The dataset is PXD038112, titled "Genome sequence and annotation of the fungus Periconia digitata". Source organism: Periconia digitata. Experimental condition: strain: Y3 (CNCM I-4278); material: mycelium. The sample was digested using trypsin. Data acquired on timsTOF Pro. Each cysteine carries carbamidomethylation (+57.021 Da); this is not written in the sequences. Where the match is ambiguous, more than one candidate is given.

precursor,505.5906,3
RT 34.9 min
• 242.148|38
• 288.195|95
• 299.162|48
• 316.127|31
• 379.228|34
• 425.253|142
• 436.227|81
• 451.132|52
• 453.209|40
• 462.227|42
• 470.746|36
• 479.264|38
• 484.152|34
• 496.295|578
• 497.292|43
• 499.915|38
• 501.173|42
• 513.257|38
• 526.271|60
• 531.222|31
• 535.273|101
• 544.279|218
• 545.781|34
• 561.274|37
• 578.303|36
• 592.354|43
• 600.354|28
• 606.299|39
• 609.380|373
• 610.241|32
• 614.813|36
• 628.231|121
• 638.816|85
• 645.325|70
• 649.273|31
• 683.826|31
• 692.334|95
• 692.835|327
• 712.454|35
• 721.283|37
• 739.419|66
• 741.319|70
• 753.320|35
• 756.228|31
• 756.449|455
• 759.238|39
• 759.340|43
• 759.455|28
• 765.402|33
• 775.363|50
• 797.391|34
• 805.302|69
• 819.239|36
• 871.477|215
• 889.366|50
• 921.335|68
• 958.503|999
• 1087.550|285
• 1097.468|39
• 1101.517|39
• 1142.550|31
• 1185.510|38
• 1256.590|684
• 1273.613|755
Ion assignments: y(8) at 958.503 | y(10) at 1273.613 | y(10)-NH3 at 1256.590 | y(4) at 496.295 | y(6) at 756.449 | y(5) at 609.380 | y(11)-NH3^2 at 692.835 | y(9) at 1087.550 | y(9)^2 at 544.279 | y(7) at 871.477 | y(9)-H2O^2 at 535.273 | y(11)-H2O^2 at 692.334 | b(6)-H2O at 741.319 | y(6)-NH3 at 739.419 | b(7)-NH3 at 889.366 | b(6) at 759.340 | y(5)-NH3 at 592.354 | y(4)-NH3 at 479.264 | precursor-NH3^3 at 499.915 | b(2) at 242.148 | y(8)-H2O^2 at 470.746 | WE internal at 316.127
Best candidate: LQWESDFLAHLR (confidence 99%)
PTMs: none
Monoisotopic mass: 1513.7678 Da
Intensity explained: 73%
Bonds covered: 7 of 11
Protein match: ATP synthase subunit alpha (PDIGIT_LOCUS2153, A0A9W4U388)
Protein's organism: Periconia digitata
Neutral mass: 1513.750 Da
Residues the ladder does not order: L1-Q2, A9-R12